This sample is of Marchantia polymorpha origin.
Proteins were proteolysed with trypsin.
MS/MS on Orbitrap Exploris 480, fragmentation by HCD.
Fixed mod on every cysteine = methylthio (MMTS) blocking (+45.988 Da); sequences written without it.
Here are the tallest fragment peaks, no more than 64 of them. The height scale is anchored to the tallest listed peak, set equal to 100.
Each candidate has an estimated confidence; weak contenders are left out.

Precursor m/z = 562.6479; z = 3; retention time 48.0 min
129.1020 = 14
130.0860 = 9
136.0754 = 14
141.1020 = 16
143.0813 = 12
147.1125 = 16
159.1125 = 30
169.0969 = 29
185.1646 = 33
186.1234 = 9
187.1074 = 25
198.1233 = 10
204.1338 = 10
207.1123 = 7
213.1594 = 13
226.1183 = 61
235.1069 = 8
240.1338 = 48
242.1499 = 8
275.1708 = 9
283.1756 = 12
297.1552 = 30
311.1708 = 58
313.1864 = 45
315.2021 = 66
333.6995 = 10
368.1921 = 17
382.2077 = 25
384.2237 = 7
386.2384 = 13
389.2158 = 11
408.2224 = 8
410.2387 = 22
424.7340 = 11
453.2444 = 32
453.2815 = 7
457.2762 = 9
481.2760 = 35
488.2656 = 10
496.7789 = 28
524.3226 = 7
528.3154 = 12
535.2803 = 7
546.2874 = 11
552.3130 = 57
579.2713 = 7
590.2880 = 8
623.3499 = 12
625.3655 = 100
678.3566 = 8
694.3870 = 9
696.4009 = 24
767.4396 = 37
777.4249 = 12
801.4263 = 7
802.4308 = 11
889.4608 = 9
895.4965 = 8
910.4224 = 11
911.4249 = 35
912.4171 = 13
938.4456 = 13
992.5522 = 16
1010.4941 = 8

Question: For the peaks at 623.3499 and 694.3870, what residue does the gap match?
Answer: The separation is 71.0371, consistent with alanine (A) at residue mass 71.0371.

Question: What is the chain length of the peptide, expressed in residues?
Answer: It contains 20 residues.

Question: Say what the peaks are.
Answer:
129.1020	y1-H2O
130.0860	y1-NH3
141.1020	internal AP-CO
143.0813	b2
147.1125	y1
169.0969	internal AP
198.1233	internal PQ-CO
226.1183	internal PQ
240.1338	b3
242.1499	internal AAV
283.1756	a4
297.1552	internal APQ
311.1708	b4
313.1864	y7^2+
315.2021	y3
368.1921	internal AAPQ
382.2077	b5
384.2237	y9^2+
386.2384	y4
408.2224	internal PAAAP
410.2387	internal PAAAV
453.2444	b6
457.2762	y5
481.2760	internal PAAAVA
488.2656	y11-NH3^2+
496.7789	y11^2+
528.3154	y6
552.3130	b7
623.3499	b8
625.3655	y7
694.3870	b9
696.4009	y8
767.4396	y9
895.4965	y10
992.5522	y11

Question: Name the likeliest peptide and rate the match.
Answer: AAPAAAVAAPQAAPAAAPAK
How sure: very strong

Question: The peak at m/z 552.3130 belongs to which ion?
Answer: The annotation at m/z 552.3130 is b7, which stands for the first 7 residues (AAPAAAV), charge 1+.

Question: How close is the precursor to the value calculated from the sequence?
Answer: Compared with the calculated m/z (562.6493), the error amounts to -2.5 ppm.